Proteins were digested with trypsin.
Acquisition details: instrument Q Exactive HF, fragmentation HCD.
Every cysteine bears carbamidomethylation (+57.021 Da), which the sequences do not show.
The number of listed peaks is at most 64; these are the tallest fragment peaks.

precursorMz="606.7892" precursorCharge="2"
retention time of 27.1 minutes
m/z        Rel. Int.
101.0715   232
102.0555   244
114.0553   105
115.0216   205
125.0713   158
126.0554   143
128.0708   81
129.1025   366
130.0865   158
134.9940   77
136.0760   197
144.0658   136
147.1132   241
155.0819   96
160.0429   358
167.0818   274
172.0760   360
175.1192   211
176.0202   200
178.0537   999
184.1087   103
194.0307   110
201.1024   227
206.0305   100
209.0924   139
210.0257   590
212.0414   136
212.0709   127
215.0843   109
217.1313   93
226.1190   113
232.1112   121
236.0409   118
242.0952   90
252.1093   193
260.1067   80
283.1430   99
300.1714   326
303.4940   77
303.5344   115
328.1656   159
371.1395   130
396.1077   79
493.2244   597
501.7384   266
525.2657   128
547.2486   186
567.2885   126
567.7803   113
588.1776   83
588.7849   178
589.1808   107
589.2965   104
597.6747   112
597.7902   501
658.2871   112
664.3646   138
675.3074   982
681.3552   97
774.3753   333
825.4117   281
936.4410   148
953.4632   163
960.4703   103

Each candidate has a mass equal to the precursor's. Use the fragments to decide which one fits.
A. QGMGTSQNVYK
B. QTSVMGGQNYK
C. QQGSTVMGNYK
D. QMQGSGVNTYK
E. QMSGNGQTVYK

Answer: D (QMQGSGVNTYK). Matched b and y fragment ions: 1 for A, 2 for B, 1 for C, 6 for D and 3 for E.

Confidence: secure
Peak assignments: p-H2O 2+ = 597.7902 | y1-H2O = 129.1025 | y8 = 825.4117 | y1 = 147.1132 | a1 = 101.0715 | immonium Y = 136.0760 | y9 = 953.4632 | y1-NH3 = 130.0865 | y9-NH3 = 936.4410 | b3-NH3 = 371.1395 | y4 = 525.2657 | a2 = 232.1112 | y6 = 681.3552 | b2-H2O = 242.0952 | b2 = 260.1067